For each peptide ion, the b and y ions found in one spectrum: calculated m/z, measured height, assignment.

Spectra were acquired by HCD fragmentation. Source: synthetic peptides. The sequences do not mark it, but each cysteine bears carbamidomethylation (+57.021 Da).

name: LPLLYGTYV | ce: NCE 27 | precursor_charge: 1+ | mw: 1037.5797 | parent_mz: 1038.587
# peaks
(211.144,300) (b(2));
(281.150,100) (y(2));
(324.228,999) (b(3));
(382.197,40) (y(3));
(437.312,769) (b(4));
(439.219,40) (y(4));
(600.376,979) (b(5));
(602.282,420) (y(5));
(657.397,460) (b(6));
(715.366,330) (y(6));
(758.445,709) (b(7));
(828.450,40) (y(7));
(921.508,669) (b(8));
(925.503,260) (y(8))

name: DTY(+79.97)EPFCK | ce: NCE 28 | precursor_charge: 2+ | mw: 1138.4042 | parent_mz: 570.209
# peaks
(147.113,220) (y(1));
(217.082,220) (b(2));
(307.143,400) (y(2));
(454.212,100) (y(3));
(460.112,80) (b(3));
(512.696,180) (y(7)^2);
(551.265,999) (y(4));
(589.154,120) (b(4));
(680.307,270) (y(5));
(923.337,829) (y(6));
(1024.385,20) (y(7))

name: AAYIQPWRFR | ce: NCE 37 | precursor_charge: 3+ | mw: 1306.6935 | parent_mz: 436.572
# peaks
(143.081,500) (b(2));
(175.119,567) (y(1));
(306.145,54) (b(3));
(322.187,324) (y(2));
(332.688,40) (y(4)^2);
(381.214,999) (y(5)^2);
(445.243,580) (y(6)^2);
(478.288,54) (y(3));
(501.785,918) (y(7)^2);
(583.317,985) (y(8)^2);
(618.835,378) (y(9)^2);
(664.368,95) (y(4));
(761.421,742) (y(5));
(889.479,135) (y(6));
(986.521,54) (b(8));
(1002.563,27) (y(7))

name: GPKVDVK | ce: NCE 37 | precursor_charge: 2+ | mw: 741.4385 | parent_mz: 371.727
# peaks
(147.113,999) (y(1));
(155.081,360) (b(2));
(246.181,659) (y(2));
(249.140,20) (b(5)^2);
(283.176,220) (b(3));
(361.208,130) (y(3));
(382.245,260) (b(4));
(460.277,110) (y(4));
(497.272,310) (b(5));
(588.372,120) (y(5));
(596.340,20) (b(6))

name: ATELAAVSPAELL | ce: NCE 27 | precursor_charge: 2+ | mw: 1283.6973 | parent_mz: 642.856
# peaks
(132.102,280) (y(1));
(173.092,60) (b(2));
(245.186,519) (y(2));
(302.135,160) (b(3));
(374.229,50) (y(3));
(415.219,210) (b(4));
(486.256,270) (b(5));
(542.318,509) (y(5));
(557.293,529) (b(6));
(629.350,999) (y(6));
(656.361,579) (b(7));
(728.419,30) (y(7));
(743.393,290) (b(8));
(799.456,80) (y(8));
(870.493,40) (y(9));
(911.483,60) (b(10));
(1040.526,310) (b(11))

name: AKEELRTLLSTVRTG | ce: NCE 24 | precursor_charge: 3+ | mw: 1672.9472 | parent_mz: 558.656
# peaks
(200.139,160) (b(2));
(329.182,30) (b(3));
(364.208,20) (b(6)^2);
(367.214,20) (y(7)^2);
(414.732,20) (b(7)^2);
(432.257,30) (y(4));
(458.225,20) (b(4));
(471.274,130) (b(8)^2);
(527.816,160) (b(9)^2);
(533.304,50) (y(5));
(552.330,40) (y(10)^2);
(571.332,30) (b(10)^2);
(608.872,110) (y(11)^2);
(620.336,160) (y(6));
(621.856,20) (b(11)^2);
(673.394,150) (y(12)^2);
(733.420,80) (y(7));
(737.915,999) (y(13)^2)

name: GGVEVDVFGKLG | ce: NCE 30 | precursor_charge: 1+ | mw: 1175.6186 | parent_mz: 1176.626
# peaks
(214.119,190) (b(3));
(317.218,240) (y(3));
(343.161,559) (b(4));
(374.240,330) (y(4));
(442.230,330) (b(5));
(521.308,659) (y(5));
(557.257,999) (b(6));
(620.377,260) (y(6));
(656.325,629) (b(7));
(735.404,200) (y(7));
(803.393,300) (b(8));
(834.472,120) (y(8));
(860.415,140) (b(9));
(963.515,40) (y(9));
(988.510,150) (b(10));
(1101.594,809) (b(11))

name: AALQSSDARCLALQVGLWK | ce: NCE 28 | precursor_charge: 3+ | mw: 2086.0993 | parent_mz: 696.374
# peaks
(143.081,80) (b(2));
(147.113,40) (y(1));
(256.166,110) (b(3));
(333.192,70) (y(2));
(384.224,40) (b(4));
(471.256,20) (b(5));
(503.298,60) (y(4));
(530.746,30) (b(10)^2);
(602.366,50) (y(5));
(622.806,30) (b(12)^2);
(672.384,20) (y(11)^2);
(707.903,170) (y(12)^2);
(730.425,70) (y(6));
(765.417,60) (y(13)^2);
(808.932,200) (y(14)^2);
(843.509,80) (y(7));
(852.448,999) (y(15)^2);
(914.546,80) (y(8));
(916.478,579) (y(16)^2);
(973.020,200) (y(17)^2);
(1008.538,20) (y(18)^2);
(1244.605,20) (b(12))

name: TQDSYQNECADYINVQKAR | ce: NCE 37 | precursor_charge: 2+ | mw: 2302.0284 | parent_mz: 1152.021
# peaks
(175.119,310) (y(1));
(230.114,519) (b(2));
(246.156,290) (y(2));
(345.140,380) (b(3));
(374.251,250) (y(3));
(432.173,230) (b(4));
(502.310,330) (y(4));
(595.236,80) (b(5));
(601.378,290) (y(5));
(715.421,589) (y(6));
(828.505,300) (y(7));
(991.568,999) (y(8));
(1106.595,450) (y(9));
(1177.632,400) (y(10));
(1337.663,509) (y(11));
(1466.706,300) (y(12));
(1580.749,390) (y(13))

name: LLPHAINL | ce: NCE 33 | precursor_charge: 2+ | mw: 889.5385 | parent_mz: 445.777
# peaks
(132.102,430) (y(1));
(227.175,440) (b(2));
(246.145,250) (y(2));
(430.266,40) (y(4));
(461.287,110) (b(4));
(532.324,440) (b(5));
(567.325,210) (y(5));
(645.408,170) (b(6));
(664.378,999) (y(6));
(759.451,150) (b(7));
(777.462,50) (y(7))

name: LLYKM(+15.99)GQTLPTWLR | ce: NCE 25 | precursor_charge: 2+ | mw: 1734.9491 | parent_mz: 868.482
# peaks
(175.119,140) (y(1));
(227.175,190) (b(2));
(288.203,100) (y(2));
(390.239,150) (b(3));
(474.282,50) (y(3));
(518.334,160) (b(4));
(665.369,230) (b(5));
(672.383,999) (y(5));
(673.866,569) (y(11)^2);
(722.391,40) (b(6));
(755.398,799) (y(12)^2);
(785.467,180) (y(6));
(811.940,100) (y(13)^2);
(850.449,260) (b(7));
(886.515,270) (y(7));
(951.497,90) (b(8));
(1014.573,100) (y(8));
(1064.581,420) (b(9));
(1071.595,529) (y(9));
(1218.630,440) (y(10));
(1346.725,100) (y(11));
(1561.845,40) (b(13))

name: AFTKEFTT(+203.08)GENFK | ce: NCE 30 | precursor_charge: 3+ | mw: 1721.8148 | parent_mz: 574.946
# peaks
(147.113,450) (y(1));
(219.113,999) (b(2));
(294.181,440) (y(2));
(320.160,589) (b(3));
(408.224,699) (y(3));
(448.255,180) (b(4));
(537.267,160) (y(4));
(577.298,969) (b(5));
(594.288,799) (y(5));
(724.366,509) (b(6));
(825.414,210) (b(7));
(826.396,60) (y(12)^2);
(898.415,40) (y(6))

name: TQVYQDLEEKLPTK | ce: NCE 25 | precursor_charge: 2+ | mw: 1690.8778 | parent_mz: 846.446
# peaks
(147.113,120) (y(1));
(230.114,999) (b(2));
(248.160,90) (y(2));
(329.182,599) (b(3));
(345.213,919) (y(3));
(458.297,240) (y(4));
(492.245,120) (b(4));
(586.392,120) (y(5));
(682.359,170) (y(11)^2);
(715.435,90) (y(6));
(731.893,559) (y(12)^2);
(735.331,110) (b(6));
(844.477,130) (y(7));
(957.562,160) (y(8));
(1072.589,350) (y(9));
(1106.500,100) (b(9));
(1200.647,270) (y(10));
(1234.595,60) (b(10));
(1347.679,480) (b(11));
(1363.710,569) (y(11));
(1462.779,250) (y(12))